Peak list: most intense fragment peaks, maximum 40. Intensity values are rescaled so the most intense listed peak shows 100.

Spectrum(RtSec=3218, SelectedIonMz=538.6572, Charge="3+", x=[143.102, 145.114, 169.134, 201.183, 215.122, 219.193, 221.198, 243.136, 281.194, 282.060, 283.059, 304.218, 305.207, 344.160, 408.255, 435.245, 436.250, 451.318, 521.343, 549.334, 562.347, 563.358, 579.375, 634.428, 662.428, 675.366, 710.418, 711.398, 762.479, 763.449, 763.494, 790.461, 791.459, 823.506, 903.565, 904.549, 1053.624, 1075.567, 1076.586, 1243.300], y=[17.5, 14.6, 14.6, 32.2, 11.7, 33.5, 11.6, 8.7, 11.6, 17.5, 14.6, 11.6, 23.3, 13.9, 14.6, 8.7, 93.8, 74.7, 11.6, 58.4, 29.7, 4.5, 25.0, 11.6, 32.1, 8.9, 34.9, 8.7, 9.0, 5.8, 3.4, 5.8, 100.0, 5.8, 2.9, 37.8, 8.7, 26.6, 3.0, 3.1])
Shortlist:
1. (itraq8)-MILEIMQK(itraq8), 0.99
Formula: C58[13C]14H128N16[15N]2O18S2 | Calculated mass: 1612.9506 Da | Precursor mass error: -0.5 ppm | Intensity explained: 62% | Backbone bonds with an ion: 7 of 7
Fragment matches:
243.136: internal LE
408.255: a1+
436.250: b1+
451.318: y1+
521.343: a2+
549.334: b2+
562.347: y2-NH3+
579.375: y2+
634.428: a3+
662.428: b3+
710.418: y3+
791.459: b4+
823.506: y4+
904.549: b5+

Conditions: Biological source: Homo sapiens. Sample details: strain: Calu-3; material: cells. Digestion: trypsin. Spectra were acquired on TripleTOF 5600.